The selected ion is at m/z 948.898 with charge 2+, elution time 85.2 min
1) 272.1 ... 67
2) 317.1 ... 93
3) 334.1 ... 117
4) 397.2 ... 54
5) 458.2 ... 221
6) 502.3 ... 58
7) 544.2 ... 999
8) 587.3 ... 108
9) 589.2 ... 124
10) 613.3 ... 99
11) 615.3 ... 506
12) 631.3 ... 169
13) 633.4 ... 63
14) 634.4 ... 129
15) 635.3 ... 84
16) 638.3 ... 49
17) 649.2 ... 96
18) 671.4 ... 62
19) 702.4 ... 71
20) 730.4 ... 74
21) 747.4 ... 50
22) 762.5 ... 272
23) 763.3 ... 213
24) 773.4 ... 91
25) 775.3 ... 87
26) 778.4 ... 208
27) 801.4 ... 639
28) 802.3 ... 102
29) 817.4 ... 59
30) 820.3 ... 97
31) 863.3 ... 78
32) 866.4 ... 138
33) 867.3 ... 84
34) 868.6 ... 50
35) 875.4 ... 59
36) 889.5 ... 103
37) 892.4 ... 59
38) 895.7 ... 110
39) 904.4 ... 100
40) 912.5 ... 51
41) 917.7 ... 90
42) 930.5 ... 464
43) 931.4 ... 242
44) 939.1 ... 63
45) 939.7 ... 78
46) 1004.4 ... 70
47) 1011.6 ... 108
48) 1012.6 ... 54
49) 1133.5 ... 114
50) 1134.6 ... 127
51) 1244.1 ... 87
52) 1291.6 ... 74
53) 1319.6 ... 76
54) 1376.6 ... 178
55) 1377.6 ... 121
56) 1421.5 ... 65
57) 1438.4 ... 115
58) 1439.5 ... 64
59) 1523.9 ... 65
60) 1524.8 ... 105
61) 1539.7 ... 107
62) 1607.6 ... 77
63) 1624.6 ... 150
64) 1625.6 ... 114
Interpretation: AVGEYGGEEDNWMWPR selected as M+1 (prob. 85%)
Calculated monoisotopic mass: 1894.7944 Da
Bond coverage: 12 of 15
Source protein: Dipeptidyl-peptidase (MXAN_2498, Q1D9F6)
Residues: 199-214
Organism: Myxococcus xanthus
What each peak is: {"272.1": "y2", "458.2": "y3", "502.3": "b5-18", "589.2": "y4", "634.4": "b7", "775.3": "y5", "863.3": "y14^2", "875.4": "b9-17", "889.5": "y6", "892.4": "b9", "1004.4": "y7", "1133.5": "y8", "1319.6": "y10", "1376.6": "y11", "1377.6": "y11 isotope", "1421.5": "b13-17", "1438.4": "b13", "1439.5": "b13 isotope", "1539.7": "y12", "1607.6": "b14-17", "1624.6": "b14", "1625.6": "b14 isotope"}

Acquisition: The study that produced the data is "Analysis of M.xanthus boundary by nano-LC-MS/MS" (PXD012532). Source organism: Myxococcus xanthus DK 1622. The sample: strain: DK1622; material: colony cells from interaction zone; medium: CTT agar (1.5%); pairing: wild type with wild type (non-boundary); genotype: wild type. Peptides were generated by digestion with trypsin. Note that the data were acquired on LTQ Orbitrap Velos with CID fragmentation. Fragment tolerance: 0.5 m/z.